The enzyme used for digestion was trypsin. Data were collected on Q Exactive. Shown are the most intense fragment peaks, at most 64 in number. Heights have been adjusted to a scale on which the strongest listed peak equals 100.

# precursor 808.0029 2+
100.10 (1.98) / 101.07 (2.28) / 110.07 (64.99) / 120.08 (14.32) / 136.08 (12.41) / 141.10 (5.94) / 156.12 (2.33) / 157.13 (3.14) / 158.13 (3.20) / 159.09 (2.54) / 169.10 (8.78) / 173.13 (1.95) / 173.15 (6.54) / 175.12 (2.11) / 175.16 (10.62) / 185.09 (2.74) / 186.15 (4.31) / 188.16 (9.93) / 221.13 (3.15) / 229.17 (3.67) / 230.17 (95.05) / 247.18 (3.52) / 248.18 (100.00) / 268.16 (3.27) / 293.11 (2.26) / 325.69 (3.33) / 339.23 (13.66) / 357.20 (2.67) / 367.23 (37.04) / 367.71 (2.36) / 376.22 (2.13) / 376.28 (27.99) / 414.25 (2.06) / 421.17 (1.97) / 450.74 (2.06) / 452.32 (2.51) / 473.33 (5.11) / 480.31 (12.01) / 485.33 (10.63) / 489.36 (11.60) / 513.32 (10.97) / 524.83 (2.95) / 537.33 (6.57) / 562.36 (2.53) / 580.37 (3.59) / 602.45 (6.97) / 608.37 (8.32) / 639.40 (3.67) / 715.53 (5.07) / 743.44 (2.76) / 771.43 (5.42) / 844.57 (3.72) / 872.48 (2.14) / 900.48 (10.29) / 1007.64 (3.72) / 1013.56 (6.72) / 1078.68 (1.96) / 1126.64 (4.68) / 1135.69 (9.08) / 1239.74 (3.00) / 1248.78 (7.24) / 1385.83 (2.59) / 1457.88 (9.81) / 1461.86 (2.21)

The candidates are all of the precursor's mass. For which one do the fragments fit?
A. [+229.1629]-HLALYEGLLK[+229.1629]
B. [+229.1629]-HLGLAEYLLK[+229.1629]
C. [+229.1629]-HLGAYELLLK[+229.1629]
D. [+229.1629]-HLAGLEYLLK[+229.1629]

Candidate C. How many b and y ions does each candidate match? 11 for A, 12 for B, 19 for C and 12 for D.

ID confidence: 0.99
Peak assignments: 110.07 (imm H), 136.08 (imm Y), 230.17 (tag ion), 293.11 (int YE), 339.23 (a1), 367.23 (b1), 376.28 (y1), 421.17 (int GAYE), 450.74 (b6 2+), 452.32 (a2), 480.31 (b2), 489.36 (y2), 537.33 (b3), 580.37 (a4), 602.45 (y3), 608.37 (b4), 715.53 (y4), 743.44 (a5), 771.43 (b5), 844.57 (y5), 872.48 (a6), 900.48 (b6), 1007.64 (y6), 1013.56 (b7), 1078.68 (y7), 1126.64 (b8), 1135.69 (y8), 1239.74 (b9), 1248.78 (y9)